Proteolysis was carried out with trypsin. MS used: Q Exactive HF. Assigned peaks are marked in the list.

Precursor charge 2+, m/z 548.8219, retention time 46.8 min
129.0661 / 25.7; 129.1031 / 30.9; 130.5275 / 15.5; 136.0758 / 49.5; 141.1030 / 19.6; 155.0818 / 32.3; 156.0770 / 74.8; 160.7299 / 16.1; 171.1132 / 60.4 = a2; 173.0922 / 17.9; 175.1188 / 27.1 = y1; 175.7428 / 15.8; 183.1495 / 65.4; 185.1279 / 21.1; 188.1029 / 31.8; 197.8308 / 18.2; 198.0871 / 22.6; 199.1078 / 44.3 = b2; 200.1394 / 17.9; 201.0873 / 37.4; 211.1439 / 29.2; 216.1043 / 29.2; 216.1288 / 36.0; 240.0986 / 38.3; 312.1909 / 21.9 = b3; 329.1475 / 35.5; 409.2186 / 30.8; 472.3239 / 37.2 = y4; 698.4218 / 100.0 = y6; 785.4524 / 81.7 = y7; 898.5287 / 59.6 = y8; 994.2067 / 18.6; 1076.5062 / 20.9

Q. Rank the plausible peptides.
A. TPLSPEIIAR (almost certain)

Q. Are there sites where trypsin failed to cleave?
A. Zero.

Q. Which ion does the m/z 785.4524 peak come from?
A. The peak at m/z 785.4524 is assigned to y7, which represents the last 7 residues (SPEIIAR), charge 1+.